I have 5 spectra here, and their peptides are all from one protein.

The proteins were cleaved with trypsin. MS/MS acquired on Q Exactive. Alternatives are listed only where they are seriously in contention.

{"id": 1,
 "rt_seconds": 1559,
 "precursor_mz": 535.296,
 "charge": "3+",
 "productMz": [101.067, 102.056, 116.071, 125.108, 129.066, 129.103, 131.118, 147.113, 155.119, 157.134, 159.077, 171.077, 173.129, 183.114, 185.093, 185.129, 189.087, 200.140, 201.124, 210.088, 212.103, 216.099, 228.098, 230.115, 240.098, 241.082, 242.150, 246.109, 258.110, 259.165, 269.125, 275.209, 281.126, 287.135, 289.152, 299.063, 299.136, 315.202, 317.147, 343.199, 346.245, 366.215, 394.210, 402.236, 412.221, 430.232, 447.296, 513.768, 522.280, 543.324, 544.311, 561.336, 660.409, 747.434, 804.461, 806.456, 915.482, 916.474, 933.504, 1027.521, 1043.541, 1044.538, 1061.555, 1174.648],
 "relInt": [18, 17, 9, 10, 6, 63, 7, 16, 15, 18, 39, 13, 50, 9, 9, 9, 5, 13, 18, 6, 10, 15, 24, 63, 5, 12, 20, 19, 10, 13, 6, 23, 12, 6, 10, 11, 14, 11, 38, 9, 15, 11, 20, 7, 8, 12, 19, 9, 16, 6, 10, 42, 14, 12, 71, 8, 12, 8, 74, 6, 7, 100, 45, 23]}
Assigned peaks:
y(1) 147.113
y(2) 275.209
y(3) 346.245
y(4) 447.296
y(5) 561.336
y(6) 660.409
y(7) 747.434
y(8) 804.461
y(9) 933.504
y(10) 1061.555
y(11) 1174.648
b(2) 201.124
b(5) 430.232
b(6) 543.324
b(11) 1043.541
y(1)-H2O 129.103
y(5)-NH3 544.311
y(9)-H2O 915.482
y(9)-NH3 916.474
y(10)-NH3 1044.538
y(10)-H2O²⁺ 522.280
b(2)-H2O 183.114
b(5)-H2O 412.221
a(2) 173.129
a(5) 402.236
int. GA 129.066
int. AI-CO 157.134
int. TG 159.077
int. ST-H2O 171.077
int. AI 185.129
int. ST 189.087
int. AK 200.140
int. TGA-H2O 212.103
int. NT 216.099
int. STG-H2O 228.098
int. TGA 230.115
int. QE-H2O 240.098
int. IQ 242.150
int. STG 246.109
int. QE 258.110
int. NTA-H2O 269.125
int. NTA 287.135
int. STGA 317.147
int. TGAI 343.199
imm E 102.056
Top hit: LSTGAIQEGSVNTAKK (secure)

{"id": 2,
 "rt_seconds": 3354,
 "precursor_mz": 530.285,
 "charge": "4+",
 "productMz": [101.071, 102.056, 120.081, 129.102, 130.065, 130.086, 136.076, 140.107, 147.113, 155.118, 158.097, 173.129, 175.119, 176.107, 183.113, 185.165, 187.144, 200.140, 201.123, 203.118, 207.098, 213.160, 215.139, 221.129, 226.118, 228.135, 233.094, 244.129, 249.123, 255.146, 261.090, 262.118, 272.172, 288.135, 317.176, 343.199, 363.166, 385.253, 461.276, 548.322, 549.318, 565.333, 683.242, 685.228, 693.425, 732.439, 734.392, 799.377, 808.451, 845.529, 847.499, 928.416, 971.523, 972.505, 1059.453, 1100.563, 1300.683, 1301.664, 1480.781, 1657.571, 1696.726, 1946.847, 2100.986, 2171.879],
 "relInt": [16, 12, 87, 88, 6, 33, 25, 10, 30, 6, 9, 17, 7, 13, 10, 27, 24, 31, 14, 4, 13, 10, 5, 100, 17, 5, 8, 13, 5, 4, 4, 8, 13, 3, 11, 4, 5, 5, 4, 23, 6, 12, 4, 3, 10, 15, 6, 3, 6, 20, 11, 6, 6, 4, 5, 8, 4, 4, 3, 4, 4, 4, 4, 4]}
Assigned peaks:
y(1) 147.113
y(5) 565.333
y(6) 693.425
y(7) 808.451
y(8) 971.523
y(9) 1100.563
y(11) 1300.683
b(2) 249.123
b(3) 363.166
y(1)-H2O 129.102
y(1)-NH3 130.086
a(2) 221.129
int. DKV 343.199
imm E 102.056
imm F 120.081
imm Y 136.076
Top hit: TFNIDKVTVEYDKGFTLK (secure)

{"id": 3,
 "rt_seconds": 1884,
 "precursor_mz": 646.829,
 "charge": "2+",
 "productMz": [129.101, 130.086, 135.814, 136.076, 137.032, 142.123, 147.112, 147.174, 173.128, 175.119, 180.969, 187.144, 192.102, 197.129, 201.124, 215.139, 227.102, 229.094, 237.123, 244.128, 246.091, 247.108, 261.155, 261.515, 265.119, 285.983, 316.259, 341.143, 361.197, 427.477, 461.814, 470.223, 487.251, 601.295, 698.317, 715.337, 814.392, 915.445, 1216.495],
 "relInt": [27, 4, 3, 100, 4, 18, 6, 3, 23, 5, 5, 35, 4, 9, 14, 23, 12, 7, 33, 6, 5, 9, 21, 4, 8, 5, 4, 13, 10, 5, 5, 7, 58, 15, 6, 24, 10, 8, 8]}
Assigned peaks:
y(1) 147.112
y(2) 261.155
y(4) 487.251
y(5) 601.295
y(6) 715.337
y(8) 915.445
b(2) 215.139
y(1)-H2O 129.101
y(1)-NH3 130.086
y(2)-NH3 244.128
y(4)-NH3 470.223
y(6)-NH3 698.317
b(2)-H2O 197.129
a(2) 187.144
int. TV-CO 173.128
int. TV 201.124
int. PE 227.102
int. NN 229.094
int. TY-CO 237.123
int. TY-H2O 247.108
int. TY 265.119
int. NPE 341.143
imm Y 136.076
Top hit: ITYTVNNPENK (secure)

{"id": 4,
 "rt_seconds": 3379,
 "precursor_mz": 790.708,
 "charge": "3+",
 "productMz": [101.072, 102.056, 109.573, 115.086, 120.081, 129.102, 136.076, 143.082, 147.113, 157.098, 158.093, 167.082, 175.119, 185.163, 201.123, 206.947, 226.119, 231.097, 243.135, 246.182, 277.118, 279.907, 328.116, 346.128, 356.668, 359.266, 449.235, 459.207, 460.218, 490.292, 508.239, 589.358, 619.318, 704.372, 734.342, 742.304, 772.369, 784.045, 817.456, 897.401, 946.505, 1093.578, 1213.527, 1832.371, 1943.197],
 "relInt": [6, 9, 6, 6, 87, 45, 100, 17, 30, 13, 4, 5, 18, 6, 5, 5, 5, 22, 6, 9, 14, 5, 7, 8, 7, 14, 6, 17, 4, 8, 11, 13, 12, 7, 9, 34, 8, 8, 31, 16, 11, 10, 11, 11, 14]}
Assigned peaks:
y(1) 147.113
y(2) 246.182
y(3) 359.266
y(5) 589.358
y(6) 704.372
y(7) 817.456
y(8) 946.505
y(9) 1093.578
b(4) 508.239
b(6) 742.304
y(1)-H2O 129.102
int. TE 231.097
int. EL 243.135
int. FE 277.118
int. ELDT 459.207
imm E 102.056
imm F 120.081
imm Y 136.076
Top hit: KTYDSM(+15.99)PSSTYFELDTELVK (secure)

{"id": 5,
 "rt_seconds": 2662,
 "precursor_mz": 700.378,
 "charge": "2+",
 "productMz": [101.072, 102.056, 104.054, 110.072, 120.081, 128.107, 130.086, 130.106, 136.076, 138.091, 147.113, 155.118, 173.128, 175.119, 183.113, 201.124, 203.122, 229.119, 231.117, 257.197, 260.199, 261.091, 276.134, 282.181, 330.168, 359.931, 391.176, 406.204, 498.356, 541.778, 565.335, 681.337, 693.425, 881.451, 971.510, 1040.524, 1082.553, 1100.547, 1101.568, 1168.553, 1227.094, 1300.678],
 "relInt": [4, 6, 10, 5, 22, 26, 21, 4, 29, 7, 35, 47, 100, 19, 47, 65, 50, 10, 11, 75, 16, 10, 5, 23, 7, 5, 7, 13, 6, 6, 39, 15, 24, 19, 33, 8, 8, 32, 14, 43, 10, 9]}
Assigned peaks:
y(1) 147.113
y(2) 260.199
y(5) 565.335
y(6) 693.425
y(8) 971.510
y(9) 1100.547
y(11) 1300.678
b(2) 201.124
y(1)-NH3 130.086
y(9)-H2O 1082.553
y(9)-H2O²⁺ 541.778
b(2)-H2O 183.113
b(3)-H2O 282.181
a(2) 173.128
int. VE 229.119
int. TVE 330.168
imm E 102.056
imm F 120.081
imm Y 136.076
Top hit: VTVEYDKGFTLK (secure)

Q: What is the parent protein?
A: Uncharacterized protein (TPHV1_30160, A0A0B7GZ68, Treponema phagedenis).

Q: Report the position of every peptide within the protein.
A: LSTGAIQEGSVNTAKK (806-821), KTYDSMPSSTYFELDTELVK (821-840), TFNIDKVTVEYDKGFTLK (880-897), VTVEYDKGFTLK (886-897), ITYTVNNPENK (906-916).

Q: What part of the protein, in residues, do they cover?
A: Out of 930 residues, 64; that is 7%.